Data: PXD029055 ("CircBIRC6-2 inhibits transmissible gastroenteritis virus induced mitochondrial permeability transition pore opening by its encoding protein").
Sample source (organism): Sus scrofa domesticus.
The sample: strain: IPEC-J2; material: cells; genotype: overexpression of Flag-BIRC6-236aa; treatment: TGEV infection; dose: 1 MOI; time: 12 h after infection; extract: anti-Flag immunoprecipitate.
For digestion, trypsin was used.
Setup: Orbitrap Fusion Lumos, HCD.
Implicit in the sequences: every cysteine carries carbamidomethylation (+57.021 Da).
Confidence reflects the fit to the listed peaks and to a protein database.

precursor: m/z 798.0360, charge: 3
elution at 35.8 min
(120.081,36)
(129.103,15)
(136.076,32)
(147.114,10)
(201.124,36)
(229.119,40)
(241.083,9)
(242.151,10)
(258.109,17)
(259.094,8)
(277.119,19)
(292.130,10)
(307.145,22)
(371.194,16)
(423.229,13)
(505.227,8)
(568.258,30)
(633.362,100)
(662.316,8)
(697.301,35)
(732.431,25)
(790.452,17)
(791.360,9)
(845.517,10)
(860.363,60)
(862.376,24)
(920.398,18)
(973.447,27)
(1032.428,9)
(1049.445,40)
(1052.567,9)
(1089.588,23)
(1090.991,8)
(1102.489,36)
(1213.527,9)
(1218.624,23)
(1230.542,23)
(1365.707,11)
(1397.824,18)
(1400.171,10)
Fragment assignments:
147.114: y1
307.145: y2
568.258: y4
697.301: y5
860.363: y6
973.447: y7
1102.489: y8
1230.542: y9
292.130: b2
662.316: b5
791.360: b6
920.398: b7
1049.445: b8
129.103: y1-18
1213.527: y9-17
1032.428: b8-17
241.083: int. EE-18
242.151: int. IQ
258.109: int. QE
259.094: int. EE
371.194: int. QEL
120.081: imm F
136.076: imm Y
Candidate: YQQELEEEIQELYENFCK (very high)
Modified residues: only the fixed ones
Theoretical neutral mass: 2391.0577 Da
Precursor error: +11.9 ppm
Matched intensity: 55%
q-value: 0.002
Protein match: Atlastin GTPase 3 (ATL3, A0A0B8RTX1)
Residues: 413-430
Neutral mass: 2391.086 Da
Order taken from the database: Y1-Q2, Q3-L5, N15-F16